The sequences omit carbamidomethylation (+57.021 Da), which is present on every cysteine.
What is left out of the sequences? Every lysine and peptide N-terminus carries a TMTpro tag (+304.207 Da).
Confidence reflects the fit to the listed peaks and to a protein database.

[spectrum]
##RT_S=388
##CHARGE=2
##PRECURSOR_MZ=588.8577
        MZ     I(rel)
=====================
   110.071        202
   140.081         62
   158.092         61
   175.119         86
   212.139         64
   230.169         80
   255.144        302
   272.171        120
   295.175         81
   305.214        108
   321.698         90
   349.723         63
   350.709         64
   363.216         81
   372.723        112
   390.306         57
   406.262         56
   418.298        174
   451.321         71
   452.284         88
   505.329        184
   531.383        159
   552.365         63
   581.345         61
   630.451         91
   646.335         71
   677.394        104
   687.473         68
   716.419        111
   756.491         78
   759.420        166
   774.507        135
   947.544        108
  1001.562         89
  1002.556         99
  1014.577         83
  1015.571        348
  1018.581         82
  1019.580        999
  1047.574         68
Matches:
1. ILVGSMPR 0.99
Mods: only the fixed ones
Chemical formula: C46[13C]7H94N12[15N]2O13S
Calculated mass: 1175.7021 Da
Explained intensity: 32%
Cleavages seen: 7 of 7
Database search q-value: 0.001
Protein match: Malate dehydrogenase, cytoplasmic (MDH1, P40925)
Position in protein: 85-92
Species: Homo sapiens
Precursor neutral mass: 1175.701 Da
Specificity: one end was not made by the enzyme
Order not fixed by the main ion series: none
Identified fragments: 255.144 (y2-NH3); 418.298 (b1); 759.420 (y7); 531.383 (b2); 774.507 (b5); 272.171 (y2); 305.214 (whole tag); 630.451 (b3); 175.119 (y1); 756.491 (b5-H2O); 646.335 (y6); 687.473 (b4); 158.092 (y1-NH3); 390.306 (a1)

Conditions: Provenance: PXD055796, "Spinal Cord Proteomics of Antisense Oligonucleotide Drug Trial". Sample origin: Homo sapiens. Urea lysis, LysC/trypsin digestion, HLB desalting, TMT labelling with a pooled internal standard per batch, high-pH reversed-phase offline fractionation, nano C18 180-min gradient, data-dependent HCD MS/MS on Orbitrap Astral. Experimental condition: run type: fraction series; material: spinal cord tissue; extract: high-pH reversed-phase peptide fraction; fraction: 23. Digested with trypsin. Measured on Orbitrap Astral (HCD).